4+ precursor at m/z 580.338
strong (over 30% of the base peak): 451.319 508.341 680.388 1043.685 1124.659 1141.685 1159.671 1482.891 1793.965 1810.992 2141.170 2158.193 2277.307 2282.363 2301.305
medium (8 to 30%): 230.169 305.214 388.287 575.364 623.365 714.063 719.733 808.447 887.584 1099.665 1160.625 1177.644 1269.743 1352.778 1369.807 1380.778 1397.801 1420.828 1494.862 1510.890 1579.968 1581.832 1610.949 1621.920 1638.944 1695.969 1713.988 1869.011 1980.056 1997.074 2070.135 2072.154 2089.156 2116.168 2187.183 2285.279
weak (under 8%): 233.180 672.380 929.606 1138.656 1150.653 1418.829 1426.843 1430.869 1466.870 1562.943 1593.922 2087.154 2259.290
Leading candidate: (+304.21)-RVGRRPDQQLQGDGK(+304.21) - confident
Molecular formula: C85[13C]14H170N30[15N]4O29
Theoretical neutral mass: 2317.3224 Da
Explained intensity: 52%
Backbone bonds with an ion: 9 of 14
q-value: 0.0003
Protein match: SERPINE1 mRNA-binding protein 1 (Serbp1, Q9CY58)
Protein positions: 108-122
Observed mass: 2317.323 Da
Residues the ladder does not order: R1-R5, P6-D7
Peak annotations: whole tag = 305.214, y1 = 451.319, y2 = 508.341, y3 = 623.365, y4 = 680.388, y5 = 808.447, b5 = 929.606, b7-NH3 = 1124.659, b7 = 1141.685, precursor²⁺ = 1159.671, y8-NH3 = 1160.625, y8 = 1177.644, b8 = 1269.743, a9 = 1369.807, b9-NH3 = 1380.778, b9 = 1397.801, a10 = 1482.891, b10 = 1510.890, a11 = 1610.949, b11-NH3 = 1621.920, b11 = 1638.944, b12 = 1695.969, b13-NH3 = 1793.965, b13 = 1810.992

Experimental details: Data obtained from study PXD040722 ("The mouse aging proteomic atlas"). Taxon: Mus musculus. Sample details: strain: C57BL/6J; genotype: wild type; mixed in run: ages 6, 15, 24 and 30 months. Proteins were cut into peptides with trypsin. Acquisition was done on Orbitrap Fusion Lumos.